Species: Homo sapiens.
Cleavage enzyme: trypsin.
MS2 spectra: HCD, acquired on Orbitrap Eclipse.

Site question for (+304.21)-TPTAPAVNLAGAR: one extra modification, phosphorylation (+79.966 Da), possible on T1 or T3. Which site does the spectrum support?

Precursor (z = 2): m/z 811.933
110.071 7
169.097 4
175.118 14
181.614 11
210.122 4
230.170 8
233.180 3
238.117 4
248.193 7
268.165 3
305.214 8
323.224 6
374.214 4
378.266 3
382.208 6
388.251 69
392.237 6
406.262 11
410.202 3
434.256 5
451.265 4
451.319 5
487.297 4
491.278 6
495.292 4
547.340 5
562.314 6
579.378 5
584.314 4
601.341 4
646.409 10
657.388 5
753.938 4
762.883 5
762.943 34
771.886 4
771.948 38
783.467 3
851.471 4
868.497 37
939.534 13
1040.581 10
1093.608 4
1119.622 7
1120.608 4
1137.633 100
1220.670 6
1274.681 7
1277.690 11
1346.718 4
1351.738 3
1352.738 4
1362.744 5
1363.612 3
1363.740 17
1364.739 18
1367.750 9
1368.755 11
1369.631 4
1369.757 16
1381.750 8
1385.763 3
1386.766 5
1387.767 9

When tested against y11 at 1040.581 and y12 at 1137.633, the placement at T1 holds and the placement at T3 does not. The modified site is T1, giving (+304.21)-T(+79.97)PTAPAVNLAGAR.

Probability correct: 0.99
Assignments:
  175.118 y1
  268.165 PAV internal
  305.214 whole tag
  374.214 y4
  382.208 PAVN internal
  487.297 y5
  495.292 PAVNL internal
  584.314 y6-NH3
  601.341 y6
  657.388 b4-H3PO4
  762.943 precursor-H3PO4++
  851.471 y9-NH3
  868.497 y9
  939.534 y10
  1040.581 y11
  1119.622 y12-H2O
  1120.608 y12-NH3
  1137.633 y12